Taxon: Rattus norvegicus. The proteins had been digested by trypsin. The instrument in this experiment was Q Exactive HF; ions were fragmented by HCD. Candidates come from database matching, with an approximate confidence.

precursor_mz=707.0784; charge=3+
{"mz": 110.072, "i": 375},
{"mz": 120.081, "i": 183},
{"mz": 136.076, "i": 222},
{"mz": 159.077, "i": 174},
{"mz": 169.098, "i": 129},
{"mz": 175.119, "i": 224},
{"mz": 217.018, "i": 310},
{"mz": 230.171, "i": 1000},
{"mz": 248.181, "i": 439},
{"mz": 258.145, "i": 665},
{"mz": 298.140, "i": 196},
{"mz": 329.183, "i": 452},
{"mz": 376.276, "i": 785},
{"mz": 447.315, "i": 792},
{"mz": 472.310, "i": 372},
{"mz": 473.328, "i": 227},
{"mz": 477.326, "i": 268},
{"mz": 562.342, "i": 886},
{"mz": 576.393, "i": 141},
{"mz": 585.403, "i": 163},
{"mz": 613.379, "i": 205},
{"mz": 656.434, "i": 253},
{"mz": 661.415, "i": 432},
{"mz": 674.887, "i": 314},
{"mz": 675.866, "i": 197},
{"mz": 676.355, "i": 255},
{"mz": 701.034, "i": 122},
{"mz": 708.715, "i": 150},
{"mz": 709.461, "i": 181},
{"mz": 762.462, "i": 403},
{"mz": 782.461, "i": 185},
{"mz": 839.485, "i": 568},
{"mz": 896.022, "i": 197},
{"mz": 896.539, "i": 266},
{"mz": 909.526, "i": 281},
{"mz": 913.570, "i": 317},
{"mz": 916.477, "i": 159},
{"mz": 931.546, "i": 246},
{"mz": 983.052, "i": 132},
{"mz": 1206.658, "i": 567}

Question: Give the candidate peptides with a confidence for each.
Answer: TGVAINK[+229.1629]PAEFTVDAK[+229.1629], probability 0.99

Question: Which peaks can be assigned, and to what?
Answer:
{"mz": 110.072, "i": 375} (?),
{"mz": 120.081, "i": 183} (Imm-F),
{"mz": 136.076, "i": 222} (?),
{"mz": 159.077, "i": 174} (b2),
{"mz": 169.098, "i": 129} (internal PA),
{"mz": 175.119, "i": 224} (?),
{"mz": 217.018, "i": 310} (?),
{"mz": 230.171, "i": 1000} (cleaved tag),
{"mz": 248.181, "i": 439} (?),
{"mz": 258.145, "i": 665} (b3),
{"mz": 298.140, "i": 196} (internal PAE),
{"mz": 329.183, "i": 452} (b4),
{"mz": 376.276, "i": 785} (y1),
{"mz": 447.315, "i": 792} (y2),
{"mz": 472.310, "i": 372} (internal NK[+229.1629]),
{"mz": 473.328, "i": 227} (?),
{"mz": 477.326, "i": 268} (?),
{"mz": 562.342, "i": 886} (y3),
{"mz": 576.393, "i": 141} (?),
{"mz": 585.403, "i": 163} (?),
{"mz": 613.379, "i": 205} (?),
{"mz": 656.434, "i": 253} (internal AINK[+229.1629]),
{"mz": 661.415, "i": 432} (y4),
{"mz": 674.887, "i": 314} (?),
{"mz": 675.866, "i": 197} (?),
{"mz": 676.355, "i": 255} (?),
{"mz": 701.034, "i": 122} (?),
{"mz": 708.715, "i": 150} (?),
{"mz": 709.461, "i": 181} (?),
{"mz": 762.462, "i": 403} (y5),
{"mz": 782.461, "i": 185} (y10++),
{"mz": 839.485, "i": 568} (y11++),
{"mz": 896.022, "i": 197} (y12++),
{"mz": 896.539, "i": 266} (b7-NH3),
{"mz": 909.526, "i": 281} (y6),
{"mz": 913.570, "i": 317} (b7),
{"mz": 916.477, "i": 159} (?),
{"mz": 931.546, "i": 246} (y13++),
{"mz": 983.052, "i": 132} (?),
{"mz": 1206.658, "i": 567} (y9)

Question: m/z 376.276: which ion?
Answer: Peak m/z 376.276 -> y1: the last residue (K), charge 1+.

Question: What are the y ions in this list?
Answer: y1, y2, y3, y4, y5, y6, y9, y10, y11, y12 and y13.

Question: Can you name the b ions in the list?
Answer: b2, b3, b4 and b7.